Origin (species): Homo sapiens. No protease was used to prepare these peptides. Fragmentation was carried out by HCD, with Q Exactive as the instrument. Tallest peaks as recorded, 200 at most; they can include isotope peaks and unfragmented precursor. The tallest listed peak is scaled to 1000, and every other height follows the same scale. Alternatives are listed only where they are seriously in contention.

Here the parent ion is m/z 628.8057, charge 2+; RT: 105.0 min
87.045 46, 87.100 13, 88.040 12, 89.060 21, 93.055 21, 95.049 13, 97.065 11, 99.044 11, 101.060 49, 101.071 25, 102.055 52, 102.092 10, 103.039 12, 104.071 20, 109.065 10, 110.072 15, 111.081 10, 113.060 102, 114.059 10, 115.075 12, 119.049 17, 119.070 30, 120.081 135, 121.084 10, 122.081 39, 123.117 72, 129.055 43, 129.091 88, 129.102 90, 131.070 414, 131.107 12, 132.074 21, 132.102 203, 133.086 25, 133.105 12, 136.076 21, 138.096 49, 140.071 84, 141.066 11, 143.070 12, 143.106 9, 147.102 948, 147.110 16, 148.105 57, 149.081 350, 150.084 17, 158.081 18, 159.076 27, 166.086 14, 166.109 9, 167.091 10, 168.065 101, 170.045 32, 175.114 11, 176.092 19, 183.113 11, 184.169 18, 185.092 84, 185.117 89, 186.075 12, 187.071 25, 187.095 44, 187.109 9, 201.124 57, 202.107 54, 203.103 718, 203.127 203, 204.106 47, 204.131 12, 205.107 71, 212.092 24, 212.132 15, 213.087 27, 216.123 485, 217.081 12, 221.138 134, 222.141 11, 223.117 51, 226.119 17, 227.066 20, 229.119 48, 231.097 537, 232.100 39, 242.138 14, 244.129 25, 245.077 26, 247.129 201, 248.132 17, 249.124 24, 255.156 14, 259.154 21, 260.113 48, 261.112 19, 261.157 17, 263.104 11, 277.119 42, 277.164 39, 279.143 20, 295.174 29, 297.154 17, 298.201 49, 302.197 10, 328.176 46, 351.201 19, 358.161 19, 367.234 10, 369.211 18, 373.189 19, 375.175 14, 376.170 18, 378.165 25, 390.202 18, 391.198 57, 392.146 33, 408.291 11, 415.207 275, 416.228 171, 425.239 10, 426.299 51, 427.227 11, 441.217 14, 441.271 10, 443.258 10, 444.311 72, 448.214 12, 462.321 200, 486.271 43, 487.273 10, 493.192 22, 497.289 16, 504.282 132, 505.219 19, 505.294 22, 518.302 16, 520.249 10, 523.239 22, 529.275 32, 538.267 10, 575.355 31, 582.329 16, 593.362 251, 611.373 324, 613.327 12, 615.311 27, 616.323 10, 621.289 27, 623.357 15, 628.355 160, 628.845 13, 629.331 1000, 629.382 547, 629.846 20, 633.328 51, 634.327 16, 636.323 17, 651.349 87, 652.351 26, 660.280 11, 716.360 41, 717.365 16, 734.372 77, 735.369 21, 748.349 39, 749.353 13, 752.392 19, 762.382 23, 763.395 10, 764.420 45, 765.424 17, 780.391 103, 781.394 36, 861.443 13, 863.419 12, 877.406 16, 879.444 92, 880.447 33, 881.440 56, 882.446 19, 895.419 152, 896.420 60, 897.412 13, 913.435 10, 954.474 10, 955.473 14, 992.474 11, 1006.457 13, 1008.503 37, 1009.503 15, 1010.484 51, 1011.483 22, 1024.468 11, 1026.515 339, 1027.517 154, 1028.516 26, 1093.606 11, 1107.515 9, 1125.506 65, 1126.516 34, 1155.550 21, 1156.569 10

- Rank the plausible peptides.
  TEFDKLFEDL, 0.99

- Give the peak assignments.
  {"88.040": "imm(D)", "102.055": "imm(E)", "120.081": "imm(F)", "121.084": "imm(F) 13C", "132.102": "y1", "133.105": "y1 13C", "203.103": "a2", "204.106": "a2 13C", "213.087": "b2-H2O", "229.119": "y2-H2O", "231.097": "b2", "232.100": "b2 13C", "247.129": "y2", "248.132": "y2 13C", "358.161": "y3-H2O", "376.170": "y3", "378.165": "b3", "390.202": "int(LFE)", "391.198": "int(FDK)", "392.146": "int(EFD)", "493.192": "b4", "504.282": "int(FDKL)", "523.239": "y4", "621.289": "b5", "636.323": "y5", "716.360": "b6-H2O", "717.365": "b6-H2O 13C", "734.372": "b6", "735.369": "b6 13C", "764.420": "y6", "765.424": "y6 13C", "879.444": "y7", "880.447": "y7 13C", "881.440": "b7", "882.446": "b7 13C", "992.474": "b8-H2O", "1008.503": "y8-H2O", "1009.503": "y8-H2O 13C", "1010.484": "b8", "1011.483": "b8 13C", "1026.515": "y8", "1027.517": "y8 13C", "1028.516": "y8 13C2", "1125.506": "b9", "1126.516": "b9 13C", "1155.550": "y9"}